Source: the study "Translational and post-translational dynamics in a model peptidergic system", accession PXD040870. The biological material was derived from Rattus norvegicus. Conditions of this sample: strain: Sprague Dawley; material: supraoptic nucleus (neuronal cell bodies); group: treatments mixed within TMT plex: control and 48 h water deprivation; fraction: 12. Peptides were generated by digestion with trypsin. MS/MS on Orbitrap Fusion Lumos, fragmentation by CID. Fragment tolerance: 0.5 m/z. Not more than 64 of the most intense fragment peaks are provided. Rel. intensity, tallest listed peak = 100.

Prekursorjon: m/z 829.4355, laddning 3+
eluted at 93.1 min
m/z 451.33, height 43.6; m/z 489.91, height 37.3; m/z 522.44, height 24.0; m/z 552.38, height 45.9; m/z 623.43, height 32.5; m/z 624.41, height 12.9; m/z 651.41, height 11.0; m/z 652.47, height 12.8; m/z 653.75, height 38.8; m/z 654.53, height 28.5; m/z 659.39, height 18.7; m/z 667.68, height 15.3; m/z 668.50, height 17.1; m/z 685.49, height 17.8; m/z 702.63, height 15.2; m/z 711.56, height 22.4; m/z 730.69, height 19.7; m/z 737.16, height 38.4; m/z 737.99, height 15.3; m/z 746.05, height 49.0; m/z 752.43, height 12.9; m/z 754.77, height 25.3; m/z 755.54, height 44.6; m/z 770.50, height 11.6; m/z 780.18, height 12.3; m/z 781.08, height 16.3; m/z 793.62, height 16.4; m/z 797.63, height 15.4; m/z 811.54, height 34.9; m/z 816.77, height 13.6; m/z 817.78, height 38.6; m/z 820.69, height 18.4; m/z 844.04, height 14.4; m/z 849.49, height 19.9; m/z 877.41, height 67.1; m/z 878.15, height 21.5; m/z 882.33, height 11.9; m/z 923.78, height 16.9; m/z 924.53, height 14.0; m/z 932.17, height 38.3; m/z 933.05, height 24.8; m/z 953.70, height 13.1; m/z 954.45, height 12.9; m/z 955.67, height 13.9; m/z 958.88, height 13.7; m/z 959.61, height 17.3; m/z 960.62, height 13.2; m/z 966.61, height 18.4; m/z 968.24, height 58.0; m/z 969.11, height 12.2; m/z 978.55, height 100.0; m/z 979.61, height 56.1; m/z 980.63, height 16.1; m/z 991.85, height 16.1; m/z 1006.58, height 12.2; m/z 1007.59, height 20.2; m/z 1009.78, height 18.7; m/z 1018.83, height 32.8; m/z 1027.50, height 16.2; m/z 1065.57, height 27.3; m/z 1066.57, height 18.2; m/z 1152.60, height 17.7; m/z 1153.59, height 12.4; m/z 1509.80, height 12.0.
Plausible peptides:
1. SK(+304.21)GFGFVC(+57.02)FSSPEEATK(+304.21) 0.99
Elemental formula: C100[13C]14H174N22[15N]4O33S
Theoretical neutral mass: 2485.2808 Da
Explained intensity: 45%
Measured neutral mass: 2485.285 Da
Residues the ladder does not order: S1-G3, F4-F6, C8-F9, P12-E13
Peaks accounted for: 451.33 y1, 489.91 y6^2, 552.38 y2, 623.43 y3, 624.41 y3 13C, 711.56 b10^2, 730.69 y10^2, 746.05 b11-H2O^2, 752.43 y4, 754.77 b11^2, 780.18 y11^2, 932.17 b14^2, 955.67 y14^2, 968.24 b15^2, 978.55 y6, 979.61 y6 13C, 1018.83 b16^2, 1027.50 b7, 1065.57 y7, 1066.57 y7 13C, 1152.60 y8, 1153.59 y8 13C